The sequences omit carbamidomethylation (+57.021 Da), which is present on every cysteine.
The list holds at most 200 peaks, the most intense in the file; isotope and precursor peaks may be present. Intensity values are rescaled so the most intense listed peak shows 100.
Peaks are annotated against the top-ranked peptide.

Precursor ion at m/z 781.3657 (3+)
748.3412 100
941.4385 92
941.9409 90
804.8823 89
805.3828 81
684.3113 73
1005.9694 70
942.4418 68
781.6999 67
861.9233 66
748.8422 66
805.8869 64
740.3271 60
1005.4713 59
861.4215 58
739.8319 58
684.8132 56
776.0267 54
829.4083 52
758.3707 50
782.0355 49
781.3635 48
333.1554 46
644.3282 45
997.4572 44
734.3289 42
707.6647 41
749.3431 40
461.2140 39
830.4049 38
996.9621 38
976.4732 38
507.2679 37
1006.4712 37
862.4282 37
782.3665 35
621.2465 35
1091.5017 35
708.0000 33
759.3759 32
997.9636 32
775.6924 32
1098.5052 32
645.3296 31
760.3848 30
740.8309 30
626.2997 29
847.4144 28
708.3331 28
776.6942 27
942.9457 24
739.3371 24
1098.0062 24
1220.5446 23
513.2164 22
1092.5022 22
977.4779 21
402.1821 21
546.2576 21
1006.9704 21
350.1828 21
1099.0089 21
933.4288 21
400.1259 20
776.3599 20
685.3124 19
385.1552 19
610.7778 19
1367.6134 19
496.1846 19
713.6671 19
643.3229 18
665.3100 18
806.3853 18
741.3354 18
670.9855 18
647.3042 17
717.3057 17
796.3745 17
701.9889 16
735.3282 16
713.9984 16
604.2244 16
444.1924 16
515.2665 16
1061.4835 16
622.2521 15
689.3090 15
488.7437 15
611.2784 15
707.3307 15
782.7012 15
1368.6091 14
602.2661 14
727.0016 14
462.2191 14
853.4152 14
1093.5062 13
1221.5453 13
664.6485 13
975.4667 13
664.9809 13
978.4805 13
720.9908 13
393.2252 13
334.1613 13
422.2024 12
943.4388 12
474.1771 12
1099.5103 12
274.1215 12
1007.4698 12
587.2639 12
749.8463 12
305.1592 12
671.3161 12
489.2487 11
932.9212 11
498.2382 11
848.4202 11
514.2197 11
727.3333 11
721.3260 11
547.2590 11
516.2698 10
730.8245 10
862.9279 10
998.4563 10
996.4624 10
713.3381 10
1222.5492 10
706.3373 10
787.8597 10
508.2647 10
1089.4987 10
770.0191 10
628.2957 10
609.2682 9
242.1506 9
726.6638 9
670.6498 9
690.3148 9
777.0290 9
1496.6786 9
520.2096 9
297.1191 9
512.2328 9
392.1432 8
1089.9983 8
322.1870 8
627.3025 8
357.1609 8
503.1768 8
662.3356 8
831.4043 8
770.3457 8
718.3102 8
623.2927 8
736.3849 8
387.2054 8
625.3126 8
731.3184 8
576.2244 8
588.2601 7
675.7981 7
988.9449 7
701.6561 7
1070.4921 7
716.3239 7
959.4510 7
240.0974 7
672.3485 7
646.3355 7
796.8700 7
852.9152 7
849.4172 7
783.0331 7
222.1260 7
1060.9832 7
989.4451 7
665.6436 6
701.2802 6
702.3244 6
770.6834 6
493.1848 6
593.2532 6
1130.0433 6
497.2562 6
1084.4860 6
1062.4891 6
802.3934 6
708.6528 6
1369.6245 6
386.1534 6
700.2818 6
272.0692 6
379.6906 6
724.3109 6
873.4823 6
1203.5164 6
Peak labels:
242.15  internal IQ
274.12  internal CL
305.16  a3
322.19  y2
333.16  b3
334.16  b3 iso1
379.69  y6 2+
387.21  internal CLI
392.14  internal FED
393.23  y3
402.18  internal QCL
444.19  b4-NH3
461.21  b4
462.22  b4 iso1
474.18  internal GQQC
488.74  y8 2+
489.25  y8 2+ iso1
507.27  y4
515.27  internal QCLI
516.27  internal QCLI iso1
546.26  y9 2+
593.25  a5
602.27  y10-NH3 2+
604.22  b5-NH3
610.78  y10 2+
611.28  y10 2+ iso1
621.25  b5
622.25  b5 iso1
644.33  y5
645.33  y5 iso1
646.34  y5 iso2
670.65  y16 3+
670.99  y16 3+ iso1
671.32  y16 3+ iso2
675.80  y11-NH3 2+
684.31  y11 2+
684.81  y11 2+ iso1
685.31  y11 2+ iso2
706.34  a6
713.34  y17 3+
713.67  y17 3+ iso1
714.00  y17 3+ iso2
716.32  b6-H2O
717.31  b6-NH3
718.31  b6-NH3 iso1
734.33  b6
735.33  b6 iso1
739.34  y12-H2O 2+
739.83  y12-NH3 2+
740.33  y12-NH3 2+ iso1
740.83  y12-NH3 2+ iso2
741.34  y12-NH3 2+ iso3
748.34  y12 2+
748.84  y12 2+ iso1
749.34  y12 2+ iso2
749.85  y12 2+ iso3
758.37  y6
759.38  y6 iso1
760.38  y6 iso2
775.69  p-NH3 3+
776.03  p-NH3 3+ iso1
776.36  p-NH3 3+ iso2
776.69  p-NH3 3+ iso3
781.36  p 3+
781.70  p 3+ iso1
782.04  p 3+ iso2
782.37  p 3+ iso3
796.37  y13-NH3 2+
796.87  y13-NH3 2+ iso1
804.88  y13 2+
805.38  y13 2+ iso1
805.89  y13 2+ iso2
806.39  y13 2+ iso3
829.41  y7
830.40  y7 iso1
831.40  y7 iso2
847.41  b7
848.42  b7 iso1
849.42  b7 iso2
852.92  y14-NH3 2+
853.42  y14-NH3 2+ iso1
861.42  y14 2+
861.92  y14 2+ iso1
862.43  y14 2+ iso2
862.93  y14 2+ iso3
932.92  y15-NH3 2+
933.43  y15-NH3 2+ iso1
941.44  y15 2+
941.94  y15 2+ iso1
942.44  y15 2+ iso2
942.95  y15 2+ iso3
959.45  y8-NH3
975.47  b8
976.47  y8
977.48  y8 iso1
978.48  y8 iso2
996.46  y16-H2O 2+
996.96  y16-NH3 2+
997.46  y16-NH3 2+ iso1
997.96  y16-NH3 2+ iso2
998.46  y16-NH3 2+ iso3
1005.47  y16 2+
1005.97  y16 2+ iso1
1006.47  y16 2+ iso2
1006.97  y16 2+ iso3
1060.98  y17-NH3 2+
1061.48  y17-NH3 2+ iso1
1084.49  b18 2+
1089.50  y18-NH3 2+
1090.00  y18-NH3 2+ iso1
1091.50  y9
1092.50  y9 iso1
1093.51  y9 iso2
1098.01  y18 2+
1098.51  y18 2+ iso1
1099.01  y18 2+ iso2
1099.51  y18 2+ iso3
1203.52  y10-NH3
1220.54  y10
1221.55  y10 iso1
1222.55  y10 iso2
1367.61  y11
1368.61  y11 iso1
Top candidate: FGQQCLIQFEDFANHNAFR, 99%
Calculated mass: 2341.0698 Da; Intensity explained: 80%; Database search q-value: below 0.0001

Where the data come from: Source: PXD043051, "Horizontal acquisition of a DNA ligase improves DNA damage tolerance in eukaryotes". The sample material stems from Adineta vaga. Sample conditions: material: whole animal soluble protein extract. Peptides were produced with trypsin as the protease. Instrument used: timsTOF Pro.